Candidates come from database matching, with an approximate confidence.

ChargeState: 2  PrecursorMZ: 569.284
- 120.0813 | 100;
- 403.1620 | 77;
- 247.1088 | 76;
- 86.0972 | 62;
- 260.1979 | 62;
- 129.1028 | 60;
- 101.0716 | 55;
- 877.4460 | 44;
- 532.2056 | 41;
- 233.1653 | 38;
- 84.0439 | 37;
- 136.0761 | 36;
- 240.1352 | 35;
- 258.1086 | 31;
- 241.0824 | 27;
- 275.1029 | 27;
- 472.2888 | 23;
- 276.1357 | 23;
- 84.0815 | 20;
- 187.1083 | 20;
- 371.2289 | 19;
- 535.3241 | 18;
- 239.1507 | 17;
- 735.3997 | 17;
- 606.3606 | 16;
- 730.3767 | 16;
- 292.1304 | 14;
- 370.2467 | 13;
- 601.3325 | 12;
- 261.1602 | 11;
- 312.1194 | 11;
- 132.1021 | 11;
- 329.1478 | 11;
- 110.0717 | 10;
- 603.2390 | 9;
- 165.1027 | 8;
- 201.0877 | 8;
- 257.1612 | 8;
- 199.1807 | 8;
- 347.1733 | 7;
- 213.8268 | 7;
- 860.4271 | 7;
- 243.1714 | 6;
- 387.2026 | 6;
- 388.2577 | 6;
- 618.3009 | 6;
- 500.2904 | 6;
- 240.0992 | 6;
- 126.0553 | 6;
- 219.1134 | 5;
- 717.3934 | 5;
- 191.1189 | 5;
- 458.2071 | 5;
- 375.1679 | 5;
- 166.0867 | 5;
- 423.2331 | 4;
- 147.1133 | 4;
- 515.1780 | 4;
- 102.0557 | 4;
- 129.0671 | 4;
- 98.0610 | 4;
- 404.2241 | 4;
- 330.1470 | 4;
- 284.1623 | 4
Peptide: (-17.03)-QYQEAFQKL, probability 99%
Modified residues: cyclisation to pyroglutamate on the N-terminus; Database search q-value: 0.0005; From protein: Gem-associated protein 5 (GEMIN5, Q8TEQ6)
Interpreted peaks: a1 = 84.04 | immonium K-NH3 = 84.08 | immonium L/I = 86.10 | immonium Q = 101.07 | immonium E = 102.06 | immonium F = 120.08 | y1 = 132.10 | immonium Y = 136.08 | internal AF-CO = 191.12 | internal EA = 201.09 | internal AF = 219.11 | internal QE-H2O = 240.10 | y2-NH3 = 243.17 | a2 = 247.11 | internal QK = 257.16 | internal QE = 258.11 | y2 = 260.20 | b2 = 275.10 | internal FQ = 276.14 | internal YQ = 292.13 | internal QEA = 329.15 | internal AFQ = 347.17 | y3-H2O = 370.25 | y3-NH3 = 371.23 | a3 = 375.17 | y3 = 388.26 | b3 = 403.16 | y7-H2O 2+ = 423.23 | b4-NH3 = 515.18 | b4 = 532.21 | y4 = 535.32 | b5 = 603.24 | y5 = 606.36 | y6-H2O = 717.39 | y6 = 735.40

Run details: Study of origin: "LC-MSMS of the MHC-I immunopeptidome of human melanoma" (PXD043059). Organism(s): Homo sapiens. Recorded for this sample: extract: MHC class I immunoprecipitated peptides. The peptides were measured without protease digestion. Instrument used: orbitrap.